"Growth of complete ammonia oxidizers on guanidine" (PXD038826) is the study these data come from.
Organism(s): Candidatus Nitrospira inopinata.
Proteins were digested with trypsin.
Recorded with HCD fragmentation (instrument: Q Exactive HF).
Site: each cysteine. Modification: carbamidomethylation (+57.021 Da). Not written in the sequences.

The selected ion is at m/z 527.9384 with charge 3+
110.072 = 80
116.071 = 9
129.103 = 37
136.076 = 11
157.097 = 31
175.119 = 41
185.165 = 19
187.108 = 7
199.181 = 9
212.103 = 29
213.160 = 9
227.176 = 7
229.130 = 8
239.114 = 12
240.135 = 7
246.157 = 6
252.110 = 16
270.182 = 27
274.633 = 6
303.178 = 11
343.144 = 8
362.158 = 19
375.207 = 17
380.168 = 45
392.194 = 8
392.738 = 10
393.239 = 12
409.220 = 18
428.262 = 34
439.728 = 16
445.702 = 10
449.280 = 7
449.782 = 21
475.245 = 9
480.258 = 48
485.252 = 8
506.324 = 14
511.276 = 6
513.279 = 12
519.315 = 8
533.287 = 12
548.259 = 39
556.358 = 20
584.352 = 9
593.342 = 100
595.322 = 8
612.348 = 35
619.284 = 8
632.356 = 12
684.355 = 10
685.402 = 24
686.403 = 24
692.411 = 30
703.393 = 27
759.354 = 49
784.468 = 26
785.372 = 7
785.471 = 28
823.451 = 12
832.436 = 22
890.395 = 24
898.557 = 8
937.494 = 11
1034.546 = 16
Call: HNQPAPNMVLAYAR
Estimated probability: 0.99
Chemical formula: C69H108N22O19S
Theoretical neutral mass: 1580.7882 Da
Mass error: +3.3 ppm
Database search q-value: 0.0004
Source protein: Porin (NITINOP_1508, A0A0S4KPX3)
Position in protein: 94-107
Observed mass: 1580.793 Da
Order not shown by the fragments: H1-N2
Ion assignments: 175.119 [y1+]; 246.157 [y2+]; 409.220 [y3+]; 480.258 [y4+]; 593.342 [y5+]; 692.411 [y6+]; 823.451 [y7+]; 937.494 [y8+]; 1034.546 [y9+]; 252.110 [b2+]; 380.168 [b3+]; 239.114 [b4++]; 548.259 [b5+]; 274.633 [b5++]; 759.354 [b7+]; 890.395 [b8+]; 445.702 [b8++]; 229.130 [y2-NH3+]; 392.194 [y3-NH3+]; 362.158 [b3-H2O+]; 185.165 [internal-VL-CO]; 212.103 [internal-PN]; 213.160 [internal-VL]; 343.144 [internal-PNM]; 110.072 [imm H]; 136.076 [imm Y]